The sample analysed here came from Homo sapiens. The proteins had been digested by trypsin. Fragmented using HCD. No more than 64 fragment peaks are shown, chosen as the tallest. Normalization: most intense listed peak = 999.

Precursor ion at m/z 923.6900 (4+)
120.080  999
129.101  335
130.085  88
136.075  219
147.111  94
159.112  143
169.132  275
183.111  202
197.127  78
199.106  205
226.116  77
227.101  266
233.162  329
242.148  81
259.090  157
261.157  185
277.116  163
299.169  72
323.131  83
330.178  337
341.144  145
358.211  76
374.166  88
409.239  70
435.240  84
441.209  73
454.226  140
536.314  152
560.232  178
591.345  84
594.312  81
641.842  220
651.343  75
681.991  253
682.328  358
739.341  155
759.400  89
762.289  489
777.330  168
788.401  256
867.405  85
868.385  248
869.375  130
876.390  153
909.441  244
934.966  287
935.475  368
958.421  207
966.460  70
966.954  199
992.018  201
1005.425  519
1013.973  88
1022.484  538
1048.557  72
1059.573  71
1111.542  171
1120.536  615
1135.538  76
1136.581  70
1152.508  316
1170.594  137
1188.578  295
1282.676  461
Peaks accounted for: 120.08 [F immonium], 129.10 [y1-H2O], 130.09 [y1-NH3], 147.11 [y1], 169.13 [int. VP-CO], 197.13 [int. VP], 199.11 [int. PE-CO], 227.10 [int. PE], 233.16 [a2], 259.09 [int. EE], 261.16 [b2], 277.12 [int. FE], 299.17 [int. ANI], 374.17 [int. PEF], 536.31 [y4], 560.23 [int. PEFAD], 641.84 [y11²⁺], 651.34 [y5], 681.99 [y18³⁺], 682.33 [y18³⁺ isotope], 777.33 [b6], 788.40 [y6], 876.39 [b7], 909.44 [y16²⁺], 1005.43 [b8], 1013.97 [y18-NH3²⁺], 1022.48 [y18²⁺], 1111.54 [y20-H2O²⁺], 1120.54 [y20²⁺], 1152.51 [b9], 1282.68 [y11]
Candidates:
* IFEEEEVEFISVPVPEFADSDPANIVHDFNKK with an M+1 precursor - 0.90
Calculated mass: 3689.7777 Da; Cleavages seen: 13 of 31; Species: Homo sapiens